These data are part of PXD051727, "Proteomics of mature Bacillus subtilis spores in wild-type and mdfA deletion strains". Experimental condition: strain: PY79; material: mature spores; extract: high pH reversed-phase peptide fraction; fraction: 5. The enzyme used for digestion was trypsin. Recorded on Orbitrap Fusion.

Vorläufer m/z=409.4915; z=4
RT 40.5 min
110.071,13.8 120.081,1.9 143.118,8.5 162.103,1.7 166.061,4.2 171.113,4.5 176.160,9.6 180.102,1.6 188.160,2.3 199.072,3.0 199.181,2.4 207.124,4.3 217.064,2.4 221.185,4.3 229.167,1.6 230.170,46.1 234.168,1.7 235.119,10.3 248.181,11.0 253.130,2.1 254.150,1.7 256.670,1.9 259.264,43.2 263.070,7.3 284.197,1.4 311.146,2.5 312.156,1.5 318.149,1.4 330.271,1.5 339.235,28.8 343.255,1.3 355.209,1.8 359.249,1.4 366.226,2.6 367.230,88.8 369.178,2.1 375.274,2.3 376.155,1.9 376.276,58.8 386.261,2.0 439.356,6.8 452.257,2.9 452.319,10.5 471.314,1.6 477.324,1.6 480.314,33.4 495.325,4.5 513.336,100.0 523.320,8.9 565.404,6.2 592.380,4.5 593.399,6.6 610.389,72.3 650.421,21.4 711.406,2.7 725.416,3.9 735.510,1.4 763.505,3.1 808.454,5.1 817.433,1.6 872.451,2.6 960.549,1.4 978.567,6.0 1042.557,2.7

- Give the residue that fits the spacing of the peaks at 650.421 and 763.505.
  Peak-to-peak difference 113.084; matches leucine or isoleucine (L/I), residue mass 113.084.

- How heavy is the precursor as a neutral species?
  1633.937 Da, calculated as (m/z − 1.00728) × 4.

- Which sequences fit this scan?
  [TMT6plex]-HIIGLM[Oxidation]DPHK[TMT6plex] (confident)

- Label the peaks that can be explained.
  y1 +K[TMT6plex]: 376.276
y2 +H: 513.336
y3 +P: 610.389
y4 +D: 725.416
y5 +M[Oxidation]: 872.451
y7 +GL: 1042.557
b1 +[TMT6plex]-H: 367.230
b2 +I: 480.314
b3 +I: 593.399
b4 +G: 650.421
b5 +L: 763.505
y1-NH3: 359.249
y2-H2O: 495.325
y3-H2O: 592.380
y5-CH4SO: 808.454
a1: 339.235
a2: 452.319
a3: 565.404
a5: 735.510
int(IG-CO): 143.118
int(IG): 171.113
int(PH-CO): 207.124
int(PH): 235.119
int(M[Oxidation]D): 263.070
int(IIG): 284.197
int(GLM[Oxidation]): 318.149
int(LM[Oxidation]D): 376.155
imm(H): 110.071
tag ion: 230.170

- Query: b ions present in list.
  b1, b2, b3, b4 and b5.

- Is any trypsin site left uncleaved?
  It has none.

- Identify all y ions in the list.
  y1, y2, y3, y4, y5 and y7.

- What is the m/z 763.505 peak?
  The m/z 763.505 peak is b5, meaning the first 5 residues (HIIGL), charge 1+.